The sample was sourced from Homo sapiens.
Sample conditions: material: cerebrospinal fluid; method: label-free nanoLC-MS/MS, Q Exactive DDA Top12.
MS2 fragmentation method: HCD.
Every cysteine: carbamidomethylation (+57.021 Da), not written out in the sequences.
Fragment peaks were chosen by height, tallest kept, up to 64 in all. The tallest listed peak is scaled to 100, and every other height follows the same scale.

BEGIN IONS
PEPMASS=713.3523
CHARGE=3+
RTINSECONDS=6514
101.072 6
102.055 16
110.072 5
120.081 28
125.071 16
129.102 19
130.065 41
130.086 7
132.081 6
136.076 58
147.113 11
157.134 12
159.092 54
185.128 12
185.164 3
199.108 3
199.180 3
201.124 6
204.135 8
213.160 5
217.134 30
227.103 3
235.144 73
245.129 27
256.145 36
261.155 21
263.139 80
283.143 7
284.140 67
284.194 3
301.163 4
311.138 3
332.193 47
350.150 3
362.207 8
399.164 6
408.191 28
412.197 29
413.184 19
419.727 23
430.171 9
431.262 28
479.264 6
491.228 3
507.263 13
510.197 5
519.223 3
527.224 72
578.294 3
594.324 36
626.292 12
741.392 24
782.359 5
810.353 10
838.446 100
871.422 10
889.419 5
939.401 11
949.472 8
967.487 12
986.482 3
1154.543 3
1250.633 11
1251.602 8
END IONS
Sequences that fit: {"YVVPWQDPWEPFYVAGGK": "99%"}
Modified residues: none; Molecular formula: C106H140N22O26; Theoretical neutral mass: 2137.0309 Da; Intensity explained: 81%; Backbone bonds with an ion: 11 of 17; Taxon: Homo sapiens; Precursor neutral mass: 2137.035 Da; Residues whose order the peaks leave open: Y1-V2, P4-W9
Explained peaks:
mz,ion
101.072,Imm-Q
102.055,Imm-E
120.081,Imm-F
129.102,y1-H2O
130.086,y1-NH3
136.076,Imm-Y
147.113,y1
159.092,Imm-W
199.108,internal EP-CO
204.135,y2
227.103,internal EP
235.144,a2
245.129,b2-H2O
256.145,internal PW-CO
261.155,y3
263.139,b2
283.143,internal FY-CO
284.140,internal PW
311.138,internal FY
332.193,y4
362.207,b3
399.164,internal DPW
408.191,internal PFY
412.197,internal PWQ
413.184,internal PWE
419.727,y8++
430.171,internal WQD
431.262,y5
507.263,internal PFYV
527.224,internal PWQD
578.294,internal PFYVA
594.324,y6
741.392,y7
810.353,internal PWQDPW
838.446,y8
949.472,y9-H2O
967.487,y9